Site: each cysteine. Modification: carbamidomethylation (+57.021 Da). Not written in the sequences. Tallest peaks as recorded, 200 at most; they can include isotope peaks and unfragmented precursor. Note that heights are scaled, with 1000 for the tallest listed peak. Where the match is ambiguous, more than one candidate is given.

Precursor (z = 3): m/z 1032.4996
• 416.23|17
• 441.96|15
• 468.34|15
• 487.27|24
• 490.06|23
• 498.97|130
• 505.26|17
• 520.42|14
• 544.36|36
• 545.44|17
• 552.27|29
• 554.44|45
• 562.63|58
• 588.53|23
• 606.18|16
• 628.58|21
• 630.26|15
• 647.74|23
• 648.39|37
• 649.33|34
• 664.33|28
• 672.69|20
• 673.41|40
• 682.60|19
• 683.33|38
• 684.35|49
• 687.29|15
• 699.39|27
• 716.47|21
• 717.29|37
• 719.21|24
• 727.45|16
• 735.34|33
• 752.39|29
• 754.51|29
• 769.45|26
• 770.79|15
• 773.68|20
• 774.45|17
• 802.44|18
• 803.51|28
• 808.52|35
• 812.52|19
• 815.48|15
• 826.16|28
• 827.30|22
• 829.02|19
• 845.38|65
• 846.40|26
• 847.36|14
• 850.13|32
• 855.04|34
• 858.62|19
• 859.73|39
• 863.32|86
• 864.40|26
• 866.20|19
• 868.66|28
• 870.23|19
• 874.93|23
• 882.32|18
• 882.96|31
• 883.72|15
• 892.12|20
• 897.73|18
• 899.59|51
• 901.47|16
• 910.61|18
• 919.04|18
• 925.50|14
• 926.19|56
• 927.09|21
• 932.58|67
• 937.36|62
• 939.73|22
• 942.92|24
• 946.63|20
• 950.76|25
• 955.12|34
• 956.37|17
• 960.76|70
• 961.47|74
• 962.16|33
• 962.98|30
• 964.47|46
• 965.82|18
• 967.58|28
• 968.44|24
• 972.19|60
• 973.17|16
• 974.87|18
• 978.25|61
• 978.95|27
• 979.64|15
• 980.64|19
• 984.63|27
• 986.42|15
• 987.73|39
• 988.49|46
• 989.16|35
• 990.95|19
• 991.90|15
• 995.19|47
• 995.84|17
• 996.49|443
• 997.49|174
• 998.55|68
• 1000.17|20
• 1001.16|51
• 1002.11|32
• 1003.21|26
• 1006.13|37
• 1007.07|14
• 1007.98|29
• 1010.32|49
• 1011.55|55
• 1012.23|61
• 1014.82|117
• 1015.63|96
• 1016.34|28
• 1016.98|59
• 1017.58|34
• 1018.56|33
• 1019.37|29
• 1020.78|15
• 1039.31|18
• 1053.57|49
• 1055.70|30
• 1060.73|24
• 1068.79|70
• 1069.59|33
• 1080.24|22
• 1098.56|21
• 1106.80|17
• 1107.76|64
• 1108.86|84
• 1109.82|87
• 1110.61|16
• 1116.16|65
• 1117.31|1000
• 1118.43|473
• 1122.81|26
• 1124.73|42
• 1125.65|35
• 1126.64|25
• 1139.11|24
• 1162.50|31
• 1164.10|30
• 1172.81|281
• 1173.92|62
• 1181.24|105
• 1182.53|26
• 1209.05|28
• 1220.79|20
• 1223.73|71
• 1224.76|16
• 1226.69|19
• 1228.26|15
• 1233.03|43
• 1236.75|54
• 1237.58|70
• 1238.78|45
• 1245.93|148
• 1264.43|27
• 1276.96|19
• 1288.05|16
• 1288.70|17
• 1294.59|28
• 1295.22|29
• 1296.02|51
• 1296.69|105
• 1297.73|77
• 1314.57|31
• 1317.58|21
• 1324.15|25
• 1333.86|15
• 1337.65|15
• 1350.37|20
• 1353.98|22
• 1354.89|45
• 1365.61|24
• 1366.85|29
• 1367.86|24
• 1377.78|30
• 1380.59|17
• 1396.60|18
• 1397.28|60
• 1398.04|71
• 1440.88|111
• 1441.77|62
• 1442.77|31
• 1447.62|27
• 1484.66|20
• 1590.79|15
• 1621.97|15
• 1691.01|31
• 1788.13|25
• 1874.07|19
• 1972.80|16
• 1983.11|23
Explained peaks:
544.36,y5
673.41,y6 +E
899.59,y8 +PE
996.49,y9 +P
498.97,y9++
1124.73,y10 +Q
1223.73,y11 +V
1117.31,y23++
1181.24,y24++ +Q
1245.93,y25++ +E
1440.88,y29++
735.34,b7
863.32,b8 +Q
545.44,y5 iso1
864.40,b8 iso1
997.49,y9 iso1
1125.65,y10 iso1
1224.76,y11 iso1
First choice: SQSSDTEQPSPTSGGGKVAAVQPPEEGPSRK [99%]
Modified residues: none
Molecular formula: C127H207N39O51
Mass error: -1.1 ppm
Matched intensity: 28%
Backbone bonds with an ion: 10 of 30
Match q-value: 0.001
Protein: Eukaryotic translation initiation factor 4B (Eif4b, Q8BGD9)
Precursor neutral mass: 3094.477 Da

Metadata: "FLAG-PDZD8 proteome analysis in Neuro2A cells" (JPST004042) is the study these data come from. The analysed material came from Mus musculus. Sample details: strain: Neuro2A; material: cells; extract: anti-FLAG immunoprecipitate, SDS-PAGE separated. Proteolysis was carried out with trypsin. Run on LTQ Orbitrap. Expect fragment mass errors of up to 0.5 m/z.